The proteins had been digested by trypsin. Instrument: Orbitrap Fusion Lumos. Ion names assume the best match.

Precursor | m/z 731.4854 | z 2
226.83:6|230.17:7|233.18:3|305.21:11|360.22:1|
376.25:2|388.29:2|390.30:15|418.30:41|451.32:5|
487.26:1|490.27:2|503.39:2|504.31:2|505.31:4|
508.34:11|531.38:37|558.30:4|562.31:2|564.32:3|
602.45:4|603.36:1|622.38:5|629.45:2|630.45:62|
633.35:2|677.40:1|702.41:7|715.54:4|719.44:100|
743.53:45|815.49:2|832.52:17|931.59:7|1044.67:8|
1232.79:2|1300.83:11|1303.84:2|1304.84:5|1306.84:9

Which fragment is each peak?
451.32 (y1), 508.34 (y2), 622.38 (y3), 719.44 (y4), 360.22 (y4++), 832.52 (y5), 931.59 (y6), 1044.67 (y7), 418.30 (b1), 531.38 (b2), 630.45 (b3), 743.53 (b4), 702.41 (y4-NH3), 815.49 (y5-NH3), 390.30 (a1), 503.39 (a2), 602.45 (a3), 715.54 (a4), 305.21 (whole tag)

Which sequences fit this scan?
[TMTpro]-IIVIPNGK[TMTpro]
Probability: 99%

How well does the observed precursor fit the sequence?
Theoretical m/z = 731.4861, thus error = -0.9 ppm.

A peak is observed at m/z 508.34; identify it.
The peak at m/z 508.34 is assigned to y2, which represents the last 2 residues (GK), charge 1+.

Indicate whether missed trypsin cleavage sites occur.
No missed sites.